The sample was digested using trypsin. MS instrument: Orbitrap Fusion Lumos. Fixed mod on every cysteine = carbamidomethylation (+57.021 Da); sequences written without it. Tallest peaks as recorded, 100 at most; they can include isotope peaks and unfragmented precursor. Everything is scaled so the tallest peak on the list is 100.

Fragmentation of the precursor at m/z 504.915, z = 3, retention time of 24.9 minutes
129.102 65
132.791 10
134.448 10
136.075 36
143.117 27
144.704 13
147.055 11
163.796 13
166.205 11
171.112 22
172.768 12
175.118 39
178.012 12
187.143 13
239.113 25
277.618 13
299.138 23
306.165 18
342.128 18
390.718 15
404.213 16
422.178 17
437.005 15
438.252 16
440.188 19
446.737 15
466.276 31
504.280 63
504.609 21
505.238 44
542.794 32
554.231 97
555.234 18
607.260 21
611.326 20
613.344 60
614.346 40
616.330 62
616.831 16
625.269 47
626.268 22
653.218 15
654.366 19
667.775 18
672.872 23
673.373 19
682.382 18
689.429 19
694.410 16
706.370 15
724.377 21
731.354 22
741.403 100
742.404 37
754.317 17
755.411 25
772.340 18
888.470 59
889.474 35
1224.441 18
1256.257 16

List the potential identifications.
HTSNNAFQFYKR
Probability: 99%

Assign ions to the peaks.
mz,ion
136.075,Imm-Y
175.118,y1
239.113,b2
277.618,b5(2+)
422.178,b4-18
440.188,b4
466.276,y3
554.231,b5
555.234,b5 isotope
607.260,b6-18
613.344,y4
614.346,y4 isotope
625.269,b6
626.268,b6 isotope
724.377,y5-17
741.403,y5
742.404,y5 isotope
772.340,b7
888.470,y6
889.474,y6 isotope

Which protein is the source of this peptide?
Candidate alpha-glycosyltransferase Glycosyltransferase family 4 (Fjoh_0341, A5FN36), residues 103 to 114.

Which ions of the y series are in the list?
y1, y3, y4, y5 and y6.